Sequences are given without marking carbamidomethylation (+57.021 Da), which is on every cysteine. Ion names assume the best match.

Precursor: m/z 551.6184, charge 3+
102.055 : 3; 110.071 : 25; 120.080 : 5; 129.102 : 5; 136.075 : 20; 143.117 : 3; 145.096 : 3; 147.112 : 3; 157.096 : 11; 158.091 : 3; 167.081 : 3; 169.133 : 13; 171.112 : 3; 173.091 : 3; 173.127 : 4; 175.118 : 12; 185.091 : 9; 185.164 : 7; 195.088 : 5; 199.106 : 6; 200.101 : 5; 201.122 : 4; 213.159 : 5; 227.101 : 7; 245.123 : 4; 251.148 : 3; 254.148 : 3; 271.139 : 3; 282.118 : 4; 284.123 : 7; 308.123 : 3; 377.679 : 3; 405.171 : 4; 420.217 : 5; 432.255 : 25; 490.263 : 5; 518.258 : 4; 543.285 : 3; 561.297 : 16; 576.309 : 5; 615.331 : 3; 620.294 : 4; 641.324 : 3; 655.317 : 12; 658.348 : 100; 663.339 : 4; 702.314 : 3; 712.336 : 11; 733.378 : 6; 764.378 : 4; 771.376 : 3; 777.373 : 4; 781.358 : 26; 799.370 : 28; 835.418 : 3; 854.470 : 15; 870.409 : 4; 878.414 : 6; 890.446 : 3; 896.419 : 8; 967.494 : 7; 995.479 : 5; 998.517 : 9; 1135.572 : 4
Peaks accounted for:
ion	m/z
y1	175.118
y4	432.255
y5	561.297
y6	658.348
y8	854.470
y10	998.517
y11	1135.572
b2	185.091
b4	405.171
b5	518.258
b6	655.317
b7	712.336
b8	799.370
b9	896.419
b10	995.479
y1-NH3	158.091
y2-NH3	245.123
y5-H2O	543.285
y6-NH3	641.324
b2-H2O	167.081
b8-H2O	781.358
b9-H2O	878.414
a2	157.096
a5	490.263
a8	771.376
a10	967.494
GI-CO internal	143.117
GI internal	171.112
IS-CO internal	173.127
HG internal	195.088
PE-CO internal	199.106
IS internal	201.122
PE internal	227.101
IH internal	251.148
HGS internal	282.118
PEG internal	284.123
SYG internal	308.123
imm(E)	102.055
imm(H)	110.071
imm(Y)	136.075
Peptide candidates:
1. PSYGIHGSPVPEGISR, probability 99%
Modifications: none | Precursor mass error: +0.9 ppm | Share of listed intensity explained: 81% | Residues the ladder does not order: P1-S2, Y3-G4, G13-S15

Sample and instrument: Protease used: trypsin. The measurements were made on Q Exactive. The peak lists were processed by MaxQuant, which moves fragments of known charge to their 1+ m/z.